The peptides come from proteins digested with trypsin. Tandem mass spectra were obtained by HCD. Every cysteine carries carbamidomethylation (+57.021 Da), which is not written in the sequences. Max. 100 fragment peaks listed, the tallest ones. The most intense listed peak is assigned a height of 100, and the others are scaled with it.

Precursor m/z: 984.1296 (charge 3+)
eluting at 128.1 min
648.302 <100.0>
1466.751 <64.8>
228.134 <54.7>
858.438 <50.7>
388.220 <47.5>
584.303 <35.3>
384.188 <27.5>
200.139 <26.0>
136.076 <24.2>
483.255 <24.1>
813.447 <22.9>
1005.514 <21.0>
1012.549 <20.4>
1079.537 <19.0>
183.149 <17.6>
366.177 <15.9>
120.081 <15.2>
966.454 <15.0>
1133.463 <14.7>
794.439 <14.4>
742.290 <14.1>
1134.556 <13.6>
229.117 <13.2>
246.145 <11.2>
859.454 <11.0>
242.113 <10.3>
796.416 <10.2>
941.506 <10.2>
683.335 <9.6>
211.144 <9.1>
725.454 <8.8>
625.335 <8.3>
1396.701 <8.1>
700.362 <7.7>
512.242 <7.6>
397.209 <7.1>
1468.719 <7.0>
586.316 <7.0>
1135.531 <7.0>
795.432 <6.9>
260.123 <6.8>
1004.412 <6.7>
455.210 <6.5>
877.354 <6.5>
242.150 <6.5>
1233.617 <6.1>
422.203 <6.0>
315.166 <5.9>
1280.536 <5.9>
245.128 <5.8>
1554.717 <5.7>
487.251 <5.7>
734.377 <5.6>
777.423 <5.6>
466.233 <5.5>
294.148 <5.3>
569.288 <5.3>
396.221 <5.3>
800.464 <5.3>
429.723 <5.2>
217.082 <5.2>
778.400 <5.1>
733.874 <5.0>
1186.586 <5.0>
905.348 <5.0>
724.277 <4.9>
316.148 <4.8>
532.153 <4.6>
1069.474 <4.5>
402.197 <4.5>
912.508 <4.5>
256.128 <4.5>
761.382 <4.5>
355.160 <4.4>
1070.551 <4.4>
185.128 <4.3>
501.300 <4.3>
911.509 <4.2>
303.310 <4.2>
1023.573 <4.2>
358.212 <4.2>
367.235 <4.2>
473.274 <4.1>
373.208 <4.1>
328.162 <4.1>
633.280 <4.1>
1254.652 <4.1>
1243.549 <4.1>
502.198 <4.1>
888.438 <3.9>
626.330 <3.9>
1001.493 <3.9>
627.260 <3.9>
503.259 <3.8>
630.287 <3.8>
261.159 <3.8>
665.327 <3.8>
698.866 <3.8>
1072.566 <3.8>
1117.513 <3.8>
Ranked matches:
* STAINVNLPIGEDDDYVEFPIPEQM[+15.9949]K - 0.90
PTMs: oxidation on M25
Formula: C130H200N30O46S
Precursor error: -9.6 ppm
Share of listed intensity explained: 43%
Bonds covered: 16 of 25
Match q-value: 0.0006
Measured neutral mass: 2949.367 Da
Residues whose order the peaks leave open: S1-A3, P9-I10, G11-D15, P22-E23, M25-K26
Matched peaks: 294.148 = y2+ +M[+15.9949]K; 422.203 = y3+ +Q; 648.302 = y5+ +PE; 761.382 = y6+ +I; 858.438 = y7+ +P; 429.723 = y7++; 1005.514 = y8+ +F; 503.259 = y8++; 1134.556 = y9+ +E; 1233.617 = y10+ +V; 1396.701 = y11+ +Y; 1069.474 = y18++; 260.123 = b3+ +STA; 373.208 = b4+ +I; 487.251 = b5+ +N; 586.316 = b6+ +V; 700.362 = b7+ +N; 813.447 = b8+ +L; 1023.573 = b10+ +PI; 1554.717 = b15+; 584.303 = y5-CH4SO+; 630.287 = y5-H2O+; 794.439 = y7-CH4SO+; 941.506 = y8-CH4SO+; 1070.551 = y9-CH4SO+; 1117.513 = y9-NH3+; 242.113 = b3-H2O+; 569.288 = b6-NH3+; 683.335 = b7-NH3+; 795.432 = b8-H2O+; 796.416 = b8-NH3+; 328.162 = int. NVN; 355.160 = int. PEQ; 358.212 = int. FPI; 397.209 = int. PIGE; 502.198 = int. PEQM[+15.9949]; 627.260 = int. PIGEDD; 120.081 = F immonium; 136.076 = Y immonium